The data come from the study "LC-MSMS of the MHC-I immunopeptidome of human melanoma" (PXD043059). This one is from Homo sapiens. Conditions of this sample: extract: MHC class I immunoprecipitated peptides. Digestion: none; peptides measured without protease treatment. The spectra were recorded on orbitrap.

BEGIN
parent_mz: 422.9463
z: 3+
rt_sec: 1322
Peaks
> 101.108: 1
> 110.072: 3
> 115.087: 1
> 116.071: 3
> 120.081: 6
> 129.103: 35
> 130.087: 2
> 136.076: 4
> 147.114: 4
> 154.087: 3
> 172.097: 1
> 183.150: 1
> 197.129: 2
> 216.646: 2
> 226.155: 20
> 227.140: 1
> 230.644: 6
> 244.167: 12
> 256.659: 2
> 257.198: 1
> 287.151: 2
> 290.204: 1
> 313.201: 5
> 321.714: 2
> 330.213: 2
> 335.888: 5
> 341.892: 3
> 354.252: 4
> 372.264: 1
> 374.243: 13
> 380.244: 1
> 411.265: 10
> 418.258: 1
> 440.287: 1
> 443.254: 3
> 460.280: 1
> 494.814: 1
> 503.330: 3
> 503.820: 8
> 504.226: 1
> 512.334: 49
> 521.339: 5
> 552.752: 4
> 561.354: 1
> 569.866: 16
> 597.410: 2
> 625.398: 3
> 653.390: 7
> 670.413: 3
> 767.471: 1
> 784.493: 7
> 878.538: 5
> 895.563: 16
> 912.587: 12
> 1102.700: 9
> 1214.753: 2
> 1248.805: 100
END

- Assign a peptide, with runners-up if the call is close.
  FRRPLPKKPK
Confidence: secure

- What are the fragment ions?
  - y1, 147.114
- y2, 244.167
- y3, 372.264
- y5, 597.410
- b3, 460.280
- b3²⁺, 230.644
- b5, 670.413
- b6, 767.471
- b7, 895.563
- b8²⁺, 512.334
- y1-H2O, 129.103
- y1-NH3, 130.087
- y2-H2O, 226.155
- y2-NH3, 227.140
- y3-H2O, 354.252
- b2-NH3, 287.151
- b3-NH3, 443.254
- b5-NH3, 653.390
- b7-NH3, 878.538
- b8-H2O²⁺, 503.330
- b8-NH3²⁺, 503.820
- b9-H2O, 1102.700
- K immonium, 101.108
- F immonium, 120.081